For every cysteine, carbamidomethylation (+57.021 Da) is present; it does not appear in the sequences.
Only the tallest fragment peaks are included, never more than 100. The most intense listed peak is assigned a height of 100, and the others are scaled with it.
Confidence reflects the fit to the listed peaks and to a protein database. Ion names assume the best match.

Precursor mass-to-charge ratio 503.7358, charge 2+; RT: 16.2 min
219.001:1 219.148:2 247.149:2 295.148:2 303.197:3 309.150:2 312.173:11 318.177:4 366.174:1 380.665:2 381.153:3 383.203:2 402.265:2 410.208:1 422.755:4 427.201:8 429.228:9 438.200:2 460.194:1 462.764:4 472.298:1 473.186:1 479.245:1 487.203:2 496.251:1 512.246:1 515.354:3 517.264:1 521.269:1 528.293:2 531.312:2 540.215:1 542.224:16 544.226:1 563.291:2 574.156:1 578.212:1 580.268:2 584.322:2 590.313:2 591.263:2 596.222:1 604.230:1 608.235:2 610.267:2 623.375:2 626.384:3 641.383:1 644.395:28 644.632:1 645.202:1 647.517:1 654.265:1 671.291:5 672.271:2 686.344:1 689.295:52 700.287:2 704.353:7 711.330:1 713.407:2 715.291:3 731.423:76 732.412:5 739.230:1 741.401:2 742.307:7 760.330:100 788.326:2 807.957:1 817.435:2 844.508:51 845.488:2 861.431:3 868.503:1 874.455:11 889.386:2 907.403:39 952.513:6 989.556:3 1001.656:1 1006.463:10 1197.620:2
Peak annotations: 219.148 is a2, 295.148 is y2-NH3, 312.173 is y2, 318.177 is b3, 366.174 is internal FAF, 380.665 is y6++, 427.201 is y3, 542.224 is y4, 580.268 is b5, 671.291 is y5-H2O, 672.271 is y5-NH3, 689.295 is y5, 742.307 is y6-H2O, 760.330 is y6, 889.386 is y7-H2O, 907.403 is y7, 1006.463 is prec
Best hit: VFAFDDHR
How sure: 99%
Other candidates: -
Modifications: none | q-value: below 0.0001 | Organism: Periconia digitata | Residues whose order the peaks leave open: H7-R8

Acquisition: Sample from Periconia digitata. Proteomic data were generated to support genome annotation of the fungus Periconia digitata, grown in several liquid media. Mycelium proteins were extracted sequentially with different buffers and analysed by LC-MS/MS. The sample: strain: Y3 (CNCM I-4278); material: mycelium. The digest was prepared with trypsin. Acquisition was done on timsTOF Pro.